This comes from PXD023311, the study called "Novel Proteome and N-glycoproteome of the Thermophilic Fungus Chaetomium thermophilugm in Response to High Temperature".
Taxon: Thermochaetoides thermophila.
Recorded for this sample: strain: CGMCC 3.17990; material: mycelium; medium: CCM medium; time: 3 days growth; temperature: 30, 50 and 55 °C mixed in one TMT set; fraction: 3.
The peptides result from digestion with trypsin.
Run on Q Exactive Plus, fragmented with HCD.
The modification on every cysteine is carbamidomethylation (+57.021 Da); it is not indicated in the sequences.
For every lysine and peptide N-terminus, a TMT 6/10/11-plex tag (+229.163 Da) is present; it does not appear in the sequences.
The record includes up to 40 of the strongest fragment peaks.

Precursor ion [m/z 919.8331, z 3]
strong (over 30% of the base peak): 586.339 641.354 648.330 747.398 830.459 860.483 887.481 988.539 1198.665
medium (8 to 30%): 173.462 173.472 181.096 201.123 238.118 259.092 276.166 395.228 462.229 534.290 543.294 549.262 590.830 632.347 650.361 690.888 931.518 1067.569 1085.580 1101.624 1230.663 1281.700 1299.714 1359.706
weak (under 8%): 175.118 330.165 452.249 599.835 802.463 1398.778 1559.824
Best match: IQDPFGPTITVEEIGALVVSGETR
Reliability: 0.99
Chemical formula: C120[13C]4H202N29[15N]O40
Calculated mass: 2756.4799 Da
Mass error: -0.9 ppm
Backbone bonds with an ion: 18 of 23
Protein: Pantetheine-phosphate adenylyltransferase-like protein (CTHT_0047770, G0SAU0)
Residues: 324-347
Peak labels: 988.539: y_10, 887.481: b_6, 830.459: b_5, 747.398: y_7, 648.330: y_6, 586.339: b_3, 641.354: int(PTITVE), 860.483: y_8, 1198.665: b_9, 1067.569: b_8-H2O, 1359.706: y_13, 931.518: y_9, 1085.580: b_8, 1101.624: y_11, 549.262: y_5, 462.229: y_4, 276.166: y_2, 1299.714: b_10, 1281.700: b_10-H2O, 1230.663: y_12, 259.092: int(EE), 201.123: int(TV), 330.165: int(TVE), 175.118: y_1, 802.463: a_5, 1398.778: b_11, 1559.824: y_15